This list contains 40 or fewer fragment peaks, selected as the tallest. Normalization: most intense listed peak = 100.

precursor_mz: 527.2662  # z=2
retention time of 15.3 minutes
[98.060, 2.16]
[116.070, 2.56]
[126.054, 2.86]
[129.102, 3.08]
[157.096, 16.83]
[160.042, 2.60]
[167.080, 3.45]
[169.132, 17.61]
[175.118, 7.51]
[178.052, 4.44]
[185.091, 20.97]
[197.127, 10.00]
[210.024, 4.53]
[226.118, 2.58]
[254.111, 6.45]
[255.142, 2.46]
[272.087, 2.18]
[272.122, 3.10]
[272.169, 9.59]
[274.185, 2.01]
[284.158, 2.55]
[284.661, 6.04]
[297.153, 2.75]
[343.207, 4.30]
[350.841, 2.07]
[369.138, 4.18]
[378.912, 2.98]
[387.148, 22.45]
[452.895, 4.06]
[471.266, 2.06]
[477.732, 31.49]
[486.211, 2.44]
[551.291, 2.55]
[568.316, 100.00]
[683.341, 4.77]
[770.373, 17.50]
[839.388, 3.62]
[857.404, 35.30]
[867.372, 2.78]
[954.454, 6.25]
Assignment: VPSSDPQAPR [0.99]
PTMs: none
Monoisotopic mass: 1052.5251 Da
Precursor error: -6.9 ppm
Explained intensity: 89%
Bonds covered: 9 of 9
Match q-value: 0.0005
Observed mass: 1052.518 Da
Assignments:
mz,ion
175.118,y_1
272.169,y_2
343.207,y_3
471.266,y_4
568.316,y_5
284.661,y_5^2
683.341,y_6
770.373,y_7
857.404,y_8
954.454,y_9
477.732,y_9^2
197.127,b_2
284.158,b_3
486.211,b_5
255.142,y_2-NH3
551.291,y_5-NH3
839.388,y_8-H2O
169.132,a_2
157.096,PS-CO internal
167.080,PS-H2O internal
185.091,PS internal
226.118,PQ internal
254.111,PSS-H2O internal
272.122,PSS internal
297.153,PQA internal
387.148,PSSD internal

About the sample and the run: The origin of the sample is Nitrospira moscoviensis. Experimental condition: run type: fraction series; strain: M-1; genome: NZ_CP011801.1; material: cells; medium: NOB mineral salts medium with nitrite; setting: membrane bioreactor, steady state; extract: soluble protein fraction, high pH reversed-phase fractionated; fraction: high pH fraction 1. Digestion of the proteins employed trypsin. What were the spectra measured on? Q Exactive.